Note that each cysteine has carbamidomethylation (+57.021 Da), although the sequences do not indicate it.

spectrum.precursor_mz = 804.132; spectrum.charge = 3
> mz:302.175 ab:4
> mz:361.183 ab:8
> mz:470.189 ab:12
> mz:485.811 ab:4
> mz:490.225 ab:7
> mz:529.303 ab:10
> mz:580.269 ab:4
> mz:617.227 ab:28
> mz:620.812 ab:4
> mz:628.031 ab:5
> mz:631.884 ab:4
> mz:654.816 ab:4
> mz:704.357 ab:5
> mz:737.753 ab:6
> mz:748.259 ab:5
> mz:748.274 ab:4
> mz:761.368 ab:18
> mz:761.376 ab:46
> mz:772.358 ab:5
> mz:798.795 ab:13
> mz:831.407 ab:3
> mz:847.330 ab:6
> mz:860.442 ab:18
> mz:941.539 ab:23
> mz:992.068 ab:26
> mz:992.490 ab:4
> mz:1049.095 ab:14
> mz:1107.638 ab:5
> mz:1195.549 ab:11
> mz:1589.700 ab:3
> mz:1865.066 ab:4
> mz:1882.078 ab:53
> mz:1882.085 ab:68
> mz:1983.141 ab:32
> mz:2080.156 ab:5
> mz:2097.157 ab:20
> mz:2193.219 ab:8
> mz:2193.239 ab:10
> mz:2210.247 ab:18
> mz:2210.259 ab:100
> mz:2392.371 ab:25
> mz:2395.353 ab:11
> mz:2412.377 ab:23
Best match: SILNTPTLTIRN(deam)DVTKLPVWK
Certainty: tentative, 45%
Also possible: none
Measured neutral mass: 2409.374 Da
Labelled peaks:
485.811,y8++
529.303,b5
941.539,b9
992.068,y17++
1049.095,y18++
1865.066,b17-NH3
1882.078,b17
1882.085,y16
1983.141,y17
2080.156,y18-NH3
2097.157,y18
2193.219,y19-NH3
2210.259,y19

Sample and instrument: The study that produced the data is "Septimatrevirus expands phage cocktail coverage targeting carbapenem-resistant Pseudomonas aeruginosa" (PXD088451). Enzymatic digestion was performed using trypsin. MS/MS acquired on timsTOF HT.